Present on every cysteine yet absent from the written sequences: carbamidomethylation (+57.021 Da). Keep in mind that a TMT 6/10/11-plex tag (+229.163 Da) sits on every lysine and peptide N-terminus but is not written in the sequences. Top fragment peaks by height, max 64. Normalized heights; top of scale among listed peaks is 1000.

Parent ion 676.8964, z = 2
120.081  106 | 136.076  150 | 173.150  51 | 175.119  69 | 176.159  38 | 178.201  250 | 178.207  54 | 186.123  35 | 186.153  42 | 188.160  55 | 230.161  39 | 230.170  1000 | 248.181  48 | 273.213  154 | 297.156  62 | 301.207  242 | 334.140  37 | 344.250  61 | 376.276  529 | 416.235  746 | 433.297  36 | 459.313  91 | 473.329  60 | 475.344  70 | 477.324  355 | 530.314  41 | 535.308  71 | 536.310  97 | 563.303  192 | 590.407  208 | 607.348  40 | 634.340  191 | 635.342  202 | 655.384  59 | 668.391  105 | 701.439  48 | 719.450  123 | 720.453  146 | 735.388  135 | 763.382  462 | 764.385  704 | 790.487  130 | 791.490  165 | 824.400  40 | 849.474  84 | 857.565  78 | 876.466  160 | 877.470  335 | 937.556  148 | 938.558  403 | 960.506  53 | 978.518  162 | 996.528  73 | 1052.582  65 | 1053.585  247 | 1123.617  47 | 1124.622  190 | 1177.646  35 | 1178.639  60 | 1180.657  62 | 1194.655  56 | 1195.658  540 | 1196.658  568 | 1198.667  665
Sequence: ADFAEITK
Estimated probability: 0.99
Modified residues: only the fixed ones; Formula: C56[13C]8H103N11[15N]2O18; Calculated mass: 1351.7753 Da; Source protein: Albumin (Alb, P07724); Residues: 250-257; Taxon: Mus musculus; Termini: one end was not made by the enzyme; Residues whose order the peaks leave open: none
Ion assignments: 120.08 [imm(F)], 230.17 [intact tag], 273.21 [a1+], 301.21 [b1+], 334.14 [internal-DFA], 376.28 [y1+], 416.24 [b2+], 459.31 [y2-H2O+], 477.32 [y2+], 535.31 [a3+], 563.30 [b3+], 590.41 [y3+], 634.34 [b4+], 701.44 [y4-H2O+], 719.45 [y4+], 735.39 [a5+], 763.38 [b5+], 790.49 [y5+], 876.47 [b6+], 937.56 [y6+], 1052.58 [y7+]

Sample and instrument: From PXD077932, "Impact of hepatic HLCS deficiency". In terms of species, the sample is from Mus musculus. Recorded for this sample: run type: fraction series; material: liver; genotype: Hlcs floxed; time: 24 h fasted; tmt mix: eGFP-injected control and iCre-injected Hlcs liver knockout; fraction: 2. Proteolysis: trypsin. Peptides were fragmented with HCD and the spectra were recorded on Orbitrap Fusion Lumos.